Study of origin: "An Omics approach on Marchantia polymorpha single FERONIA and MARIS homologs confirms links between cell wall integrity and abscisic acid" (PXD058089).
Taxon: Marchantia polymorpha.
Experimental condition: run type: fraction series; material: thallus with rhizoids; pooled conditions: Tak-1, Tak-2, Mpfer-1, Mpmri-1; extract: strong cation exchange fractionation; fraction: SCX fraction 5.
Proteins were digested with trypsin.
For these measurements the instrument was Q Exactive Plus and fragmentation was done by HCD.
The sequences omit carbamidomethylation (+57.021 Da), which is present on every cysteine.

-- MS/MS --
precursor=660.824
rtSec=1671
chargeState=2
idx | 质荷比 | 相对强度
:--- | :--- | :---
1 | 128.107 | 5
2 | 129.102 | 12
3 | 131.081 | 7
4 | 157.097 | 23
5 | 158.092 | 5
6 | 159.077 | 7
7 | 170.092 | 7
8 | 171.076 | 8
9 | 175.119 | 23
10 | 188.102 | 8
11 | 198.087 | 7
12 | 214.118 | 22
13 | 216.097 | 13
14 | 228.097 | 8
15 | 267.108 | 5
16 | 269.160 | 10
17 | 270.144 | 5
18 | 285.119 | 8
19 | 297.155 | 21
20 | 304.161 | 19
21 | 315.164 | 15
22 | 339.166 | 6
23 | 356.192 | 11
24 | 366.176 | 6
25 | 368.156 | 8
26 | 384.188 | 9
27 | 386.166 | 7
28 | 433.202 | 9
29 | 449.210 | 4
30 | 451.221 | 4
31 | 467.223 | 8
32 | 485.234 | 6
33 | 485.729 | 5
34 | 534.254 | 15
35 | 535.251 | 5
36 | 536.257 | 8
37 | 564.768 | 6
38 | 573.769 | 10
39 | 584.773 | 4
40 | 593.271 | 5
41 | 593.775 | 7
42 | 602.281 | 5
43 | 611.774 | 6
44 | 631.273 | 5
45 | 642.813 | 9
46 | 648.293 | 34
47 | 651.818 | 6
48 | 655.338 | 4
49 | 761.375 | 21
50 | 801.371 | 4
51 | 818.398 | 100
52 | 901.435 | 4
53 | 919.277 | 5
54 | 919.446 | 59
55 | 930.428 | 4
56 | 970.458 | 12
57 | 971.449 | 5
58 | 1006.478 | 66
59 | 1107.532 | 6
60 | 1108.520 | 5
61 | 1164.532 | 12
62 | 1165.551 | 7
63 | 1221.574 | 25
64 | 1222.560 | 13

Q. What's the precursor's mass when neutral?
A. 1319.633 Da, obtained as 2 × (m/z − 1.00728).

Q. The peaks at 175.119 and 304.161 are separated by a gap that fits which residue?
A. A gap of 129.042 fits glutamate (E), residue mass 129.043.

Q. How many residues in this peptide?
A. Number of residues: 13.

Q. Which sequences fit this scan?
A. VGGTSTGLNTEER
Confidence: very high
Not ruled out: none close

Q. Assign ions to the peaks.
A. 175.12 y1, 304.16 y2, 433.20 y3, 534.25 y4, 648.29 y5, 761.38 y6, 818.40 y7, 919.45 y8, 1006.48 y9, 1107.53 y10, 1221.57 y12, 157.10 b2, 214.12 b3, 315.16 b4, 158.09 y1-17, 631.27 y5-17, 801.37 y7-17, 901.44 y8-18, 451.22 y8-18^2, 573.77 y11-18^2, 602.28 y12-18^2, 297.16 b4-18, 384.19 b5-18, 485.23 b6-18, 655.34 b8-18, 129.10 a2, 651.82 p-18^2, 131.08 internal GT-28, 159.08 internal GT, 188.10 internal NT-28, 198.09 internal NT-18, 216.10 internal NT

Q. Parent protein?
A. Methyltransferase domain-containing protein (Mp_7g18350, A0AAF6C128), residues 69 to 81 (other genes whose proteins hold it: 1).

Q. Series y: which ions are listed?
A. y1, y2, y3, y4, y5, y6, y7, y8, y9, y10 and y12.

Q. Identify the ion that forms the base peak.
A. The ion y7 gives the peak at m/z 818.398; it corresponds to the last 7 residues (GLNTEER), charge 1+.